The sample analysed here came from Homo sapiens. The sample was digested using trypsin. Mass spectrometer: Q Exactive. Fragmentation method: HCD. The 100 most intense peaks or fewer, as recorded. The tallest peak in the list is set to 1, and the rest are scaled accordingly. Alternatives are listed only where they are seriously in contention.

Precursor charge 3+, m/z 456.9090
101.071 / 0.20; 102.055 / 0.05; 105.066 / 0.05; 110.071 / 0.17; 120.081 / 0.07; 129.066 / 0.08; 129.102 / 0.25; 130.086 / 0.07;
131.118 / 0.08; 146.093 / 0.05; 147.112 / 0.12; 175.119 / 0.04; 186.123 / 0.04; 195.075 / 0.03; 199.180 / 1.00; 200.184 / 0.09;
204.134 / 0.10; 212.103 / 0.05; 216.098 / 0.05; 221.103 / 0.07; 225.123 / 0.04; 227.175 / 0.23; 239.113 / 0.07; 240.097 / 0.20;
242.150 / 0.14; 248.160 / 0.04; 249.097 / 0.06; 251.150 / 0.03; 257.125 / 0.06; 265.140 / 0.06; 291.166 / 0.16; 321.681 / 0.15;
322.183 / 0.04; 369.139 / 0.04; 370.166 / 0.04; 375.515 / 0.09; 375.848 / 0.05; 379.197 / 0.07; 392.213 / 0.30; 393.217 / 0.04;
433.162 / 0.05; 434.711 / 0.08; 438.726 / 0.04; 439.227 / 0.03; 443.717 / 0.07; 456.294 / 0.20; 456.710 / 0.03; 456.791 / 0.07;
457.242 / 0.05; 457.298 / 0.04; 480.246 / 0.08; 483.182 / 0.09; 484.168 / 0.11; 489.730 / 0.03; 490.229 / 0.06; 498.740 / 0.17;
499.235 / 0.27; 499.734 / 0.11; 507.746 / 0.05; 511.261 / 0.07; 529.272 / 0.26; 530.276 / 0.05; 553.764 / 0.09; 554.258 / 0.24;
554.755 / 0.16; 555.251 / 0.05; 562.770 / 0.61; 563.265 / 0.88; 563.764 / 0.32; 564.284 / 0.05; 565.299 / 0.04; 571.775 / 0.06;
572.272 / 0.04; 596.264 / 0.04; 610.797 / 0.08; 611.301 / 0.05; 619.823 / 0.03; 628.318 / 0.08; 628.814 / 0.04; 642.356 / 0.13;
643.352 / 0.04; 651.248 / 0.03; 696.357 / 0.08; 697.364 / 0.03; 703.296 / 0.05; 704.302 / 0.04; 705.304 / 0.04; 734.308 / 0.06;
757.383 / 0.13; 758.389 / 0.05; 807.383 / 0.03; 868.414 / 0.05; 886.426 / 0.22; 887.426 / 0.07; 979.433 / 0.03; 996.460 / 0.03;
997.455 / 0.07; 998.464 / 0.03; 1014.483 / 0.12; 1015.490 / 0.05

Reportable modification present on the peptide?
None to report.

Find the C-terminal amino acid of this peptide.
Lysine, symbol K.

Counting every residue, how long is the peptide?
A total of 12 residues.

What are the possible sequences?
1. LLQQEDIHTSGK - 0.99

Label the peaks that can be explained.
101.071 -> imm. Q, 102.055 -> imm. E, 110.071 -> imm. H, 129.102 -> y1-H2O, 130.086 -> y1-NH3, 147.112 -> y1, 186.123 -> y2-H2O, 199.180 -> a2, 200.184 -> a2 13C, 204.134 -> y2, 221.103 -> int. HT-H2O, 227.175 -> b2, 239.113 -> int. HT, 242.150 -> int. LQ, 251.150 -> int. IH, 257.125 -> int. QQ, 265.140 -> y5²⁺, 291.166 -> y3, 321.681 -> y6²⁺, 322.183 -> y6²⁺ 13C, 379.197 -> y7²⁺, 392.213 -> y4, 393.217 -> y4 13C, 434.711 -> y8-H2O²⁺, 439.227 -> int. IHTS, 443.717 -> y8²⁺, 480.246 -> b8-H2O²⁺, 498.740 -> y9-H2O²⁺, 499.235 -> y9-NH3²⁺, 499.734 -> y9-NH3²⁺ 13C, 507.746 -> y9²⁺, 511.261 -> y5-H2O, 529.272 -> y5, 530.276 -> y5 13C, 562.770 -> y10-H2O²⁺, 563.265 -> y10-NH3²⁺, 563.764 -> y10-NH3²⁺ 13C, 571.775 -> y10²⁺, 572.272 -> y10²⁺ 13C, 628.318 -> y11²⁺, 628.814 -> y11²⁺ 13C, 642.356 -> y6, 757.383 -> y7, 758.389 -> y7 13C, 868.414 -> y8-H2O, 886.426 -> y8, 887.426 -> y8 13C, 997.455 -> y9-NH3, 998.464 -> y9-NH3 13C, 1014.483 -> y9, 1015.490 -> y9 13C

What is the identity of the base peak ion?
At m/z 199.180 the ion is a2, which denotes the first 2 residues (LL), charge 1+, minus CO.

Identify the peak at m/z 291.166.
That's y3 at m/z 291.166, in other words the last 3 residues (SGK), charge 1+.

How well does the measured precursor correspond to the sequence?
Calculated m/z 456.9088 implies an error of +0.5 ppm.

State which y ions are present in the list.
y1, y2, y3, y4, y5, y6, y7, y8, y9, y10 and y11.